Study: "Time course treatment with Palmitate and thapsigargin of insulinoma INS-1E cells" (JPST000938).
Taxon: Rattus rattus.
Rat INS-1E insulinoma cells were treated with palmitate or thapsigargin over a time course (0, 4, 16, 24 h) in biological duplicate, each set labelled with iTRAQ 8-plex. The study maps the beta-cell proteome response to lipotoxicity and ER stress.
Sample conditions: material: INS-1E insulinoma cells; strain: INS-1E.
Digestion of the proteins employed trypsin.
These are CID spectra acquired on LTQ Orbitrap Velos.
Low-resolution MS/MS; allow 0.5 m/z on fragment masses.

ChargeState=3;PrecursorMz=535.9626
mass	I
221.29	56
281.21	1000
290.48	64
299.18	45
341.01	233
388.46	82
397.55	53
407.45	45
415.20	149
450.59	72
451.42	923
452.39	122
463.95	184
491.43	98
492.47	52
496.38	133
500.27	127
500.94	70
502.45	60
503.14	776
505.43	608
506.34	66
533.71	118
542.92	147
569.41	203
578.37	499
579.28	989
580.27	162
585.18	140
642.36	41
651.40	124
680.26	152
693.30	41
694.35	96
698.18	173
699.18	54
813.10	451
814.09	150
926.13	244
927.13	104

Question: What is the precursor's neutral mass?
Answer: Neutral mass = 3 × (m/z − 1.00728) = 1604.866 Da.

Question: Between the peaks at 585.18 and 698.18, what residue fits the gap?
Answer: Delta = 113.00; match: leucine or isoleucine (L/I) (residue mass 113.08).

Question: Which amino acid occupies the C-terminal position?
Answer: Lysine, symbol K.

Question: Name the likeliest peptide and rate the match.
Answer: [Acetyl]-AERGELDLTGAK[iTRAQ8plex]
Conf.: 0.99

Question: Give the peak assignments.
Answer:
b7++: 407.45
y1+: 451.42
y1+ iso1: 452.39
b8++: 463.95
b10-H2O++: 533.71
b10++: 542.92
b11-H2O++: 569.41
b11++: 578.37
y3+: 579.28
y3+ iso1: 580.27
b5+: 585.18
y4+: 680.26
b6+: 698.18
b6+ iso1: 699.18
b7+: 813.10
b7+ iso1: 814.09
b8+: 926.13
b8+ iso1: 927.13